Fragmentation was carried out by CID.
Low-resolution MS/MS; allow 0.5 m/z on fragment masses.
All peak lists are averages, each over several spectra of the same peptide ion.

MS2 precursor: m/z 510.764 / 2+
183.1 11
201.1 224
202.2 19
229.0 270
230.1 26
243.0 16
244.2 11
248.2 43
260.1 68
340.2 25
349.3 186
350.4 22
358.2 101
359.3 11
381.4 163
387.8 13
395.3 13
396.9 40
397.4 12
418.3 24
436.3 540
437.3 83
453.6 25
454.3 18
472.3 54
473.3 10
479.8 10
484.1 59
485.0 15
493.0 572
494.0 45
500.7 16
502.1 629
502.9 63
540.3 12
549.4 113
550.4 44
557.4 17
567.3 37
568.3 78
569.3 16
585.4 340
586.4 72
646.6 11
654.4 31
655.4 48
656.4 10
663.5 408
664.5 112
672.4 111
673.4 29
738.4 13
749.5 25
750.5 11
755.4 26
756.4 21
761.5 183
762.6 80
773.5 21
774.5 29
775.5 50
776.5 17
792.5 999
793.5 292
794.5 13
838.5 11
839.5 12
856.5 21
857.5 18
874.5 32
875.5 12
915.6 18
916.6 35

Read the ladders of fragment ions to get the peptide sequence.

Given a precursor m/z of 510.764 and a charge of 2+, the neutral mass equals 1019.513 Da.

The y series is read from the C-terminus and starts from water plus a proton (19.018):
y2 248.2: +229.2 = a gap (could be D + N, or K/Q + T, in either order)
y3 349.3: +101.1 = T
y4 436.3: +87.0 = S
y5 549.4: +113.1 = L/I
y6 663.5: +114.1 = N
y7 792.5: +129.0 = E
From the last y ion up to MH+: 228.0 = a gap (could be D + L/I, or E + V, or M + P, or N + N, in either order)

b ions: N-terminus first, starting mass one proton (1.007):
b2 229.0: +228.0 = a gap (could be D + L/I, or E + V, or M + P, or N + N, in either order)
b3 358.2: +129.2 = E
b4 472.3: +114.1 = N
b5 585.4: +113.1 = L/I
b6 672.4: +87.0 = S
b7 773.5: +101.1 = T
b8 874.5: +101.0 = T
MH+ less water exceeds the last b ion by 128.0, corresponding to K/Q

So far the sequence reads <gap 228.0>ENLSTT(K/Q), with masses in place of the unread parts. Each L may be isoleucine.

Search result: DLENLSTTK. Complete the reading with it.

Gap 228.0 -> DL (228.111)
Whole peptide: calculated 1019.514 Da, measured 1019.513.

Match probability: 0.99
Ions assigned:
201.1: a2
229.0: b2
248.2: y2
340.2: b3-18
349.3: y3
350.4: y3 iso1
358.2: b3
359.3: b3 iso1
396.9: y7^2
418.3: y4-18
436.3: y4
437.3: y4 iso1
472.3: b4
473.3: b4 iso1
502.1: precursor-18^2
549.4: y5
550.4: y5 iso1
567.3: b5-18
568.3: b5-17
569.3: b5-17 iso1
585.4: b5
586.4: b5 iso1
654.4: b6-18
655.4: b6-17
656.4: b6-17 iso1
663.5: y6
664.5: y6 iso1
672.4: b6
673.4: b6 iso1
755.4: b7-18
773.5: b7
774.5: y7-18
775.5: y7-17
776.5: y7-17 iso1
792.5: y7
793.5: y7 iso1
856.5: b8-18
874.5: b8
875.5: b8 iso1